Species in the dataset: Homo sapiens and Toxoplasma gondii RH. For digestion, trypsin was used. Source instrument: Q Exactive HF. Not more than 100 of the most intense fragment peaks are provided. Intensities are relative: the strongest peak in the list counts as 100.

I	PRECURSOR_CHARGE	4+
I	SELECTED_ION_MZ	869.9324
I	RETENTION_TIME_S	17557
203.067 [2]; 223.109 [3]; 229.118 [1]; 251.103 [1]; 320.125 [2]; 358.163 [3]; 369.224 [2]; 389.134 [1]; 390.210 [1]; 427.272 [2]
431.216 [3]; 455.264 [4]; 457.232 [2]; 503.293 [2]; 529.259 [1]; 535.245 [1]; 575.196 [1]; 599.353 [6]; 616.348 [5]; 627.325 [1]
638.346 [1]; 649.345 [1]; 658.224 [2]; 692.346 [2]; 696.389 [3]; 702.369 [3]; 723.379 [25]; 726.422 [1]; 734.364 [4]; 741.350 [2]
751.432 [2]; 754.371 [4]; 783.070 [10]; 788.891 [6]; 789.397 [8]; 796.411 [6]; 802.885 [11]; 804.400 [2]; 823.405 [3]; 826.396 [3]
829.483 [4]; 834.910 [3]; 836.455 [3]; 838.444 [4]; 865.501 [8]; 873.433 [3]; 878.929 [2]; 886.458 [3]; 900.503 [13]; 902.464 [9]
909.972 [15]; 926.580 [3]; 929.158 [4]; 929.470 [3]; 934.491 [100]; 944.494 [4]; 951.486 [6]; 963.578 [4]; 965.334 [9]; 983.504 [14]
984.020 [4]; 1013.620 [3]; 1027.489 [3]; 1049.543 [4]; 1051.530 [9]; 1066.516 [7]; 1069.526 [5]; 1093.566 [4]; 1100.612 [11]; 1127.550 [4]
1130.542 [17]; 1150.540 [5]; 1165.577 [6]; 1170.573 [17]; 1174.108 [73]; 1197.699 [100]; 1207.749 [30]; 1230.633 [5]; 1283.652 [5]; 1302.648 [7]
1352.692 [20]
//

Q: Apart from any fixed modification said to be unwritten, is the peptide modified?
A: The answer is no.

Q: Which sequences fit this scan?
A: SDEGADTPPFLPFHFSGPGEGHPSLANVLLSQR (high)

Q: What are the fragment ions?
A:
- y3, 390.210
- y4, 503.293
- y7, 829.483
- y9, 1013.620
- y11, 1197.699
- y11^2, 599.353
- y13^2, 696.389
- y18^2, 909.972
- y19^2, 983.504
- y22^2, 1174.108
- y22^3, 783.070
- y23^2, 1230.633
- y25^2, 1352.692
- y26^3, 934.491
- y32^3, 1130.542
- b2, 203.067
- b4, 389.134
- b6, 575.196
- y22-17^2, 1165.577
- b7-18, 658.224
- internal PPFL, 455.264
- internal PFHF, 529.259

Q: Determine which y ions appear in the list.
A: y3, y4, y7, y9, y11, y13, y18, y19, y22, y23, y25, y26 and y32.